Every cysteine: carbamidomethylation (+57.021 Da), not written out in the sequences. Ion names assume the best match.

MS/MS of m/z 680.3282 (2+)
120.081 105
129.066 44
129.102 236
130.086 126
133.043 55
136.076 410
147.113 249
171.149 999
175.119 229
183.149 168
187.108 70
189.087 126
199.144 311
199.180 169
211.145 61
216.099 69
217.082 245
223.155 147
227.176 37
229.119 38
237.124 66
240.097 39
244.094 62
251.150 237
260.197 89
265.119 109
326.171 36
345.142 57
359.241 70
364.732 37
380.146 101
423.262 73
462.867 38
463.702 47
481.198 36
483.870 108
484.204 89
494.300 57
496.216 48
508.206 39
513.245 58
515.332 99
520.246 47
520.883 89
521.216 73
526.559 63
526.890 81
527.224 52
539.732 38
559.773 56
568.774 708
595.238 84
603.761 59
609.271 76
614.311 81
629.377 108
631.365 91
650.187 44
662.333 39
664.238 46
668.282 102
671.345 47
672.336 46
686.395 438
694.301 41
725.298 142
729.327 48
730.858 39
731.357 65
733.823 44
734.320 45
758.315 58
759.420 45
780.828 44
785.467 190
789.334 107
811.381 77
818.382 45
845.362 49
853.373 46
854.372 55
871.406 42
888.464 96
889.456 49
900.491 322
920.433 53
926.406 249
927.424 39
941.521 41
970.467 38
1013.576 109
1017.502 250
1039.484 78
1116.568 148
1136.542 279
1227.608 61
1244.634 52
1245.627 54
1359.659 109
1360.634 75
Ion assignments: 136.076 Y immonium, 1017.502 y8, 147.113 y1, 129.102 y1-H2O, 1116.568 y9, 130.086 y1-NH3, 1359.659 p, 888.464 y7, 631.365 y5, 260.197 y2, 614.311 y10-NH3^2+, 423.262 y3, 216.099 a2, 244.094 b2, 1227.608 y10-NH3, 494.300 y4, 1245.627 y10 13C, 1244.634 y10, 759.420 y6
ID: DQVEEQHAYIK
Reliability: confident, 99%
Chemical formula: C59H90N16O21; Mass error: -3.5 ppm; Explained intensity: 21%; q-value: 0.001; Taxon: Dicentrarchus labrax

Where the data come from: This sample is of Dicentrarchus labrax origin. Sample details: material: blood serum. The peptides result from digestion with trypsin. Acquired on Orbitrap Exploris 480.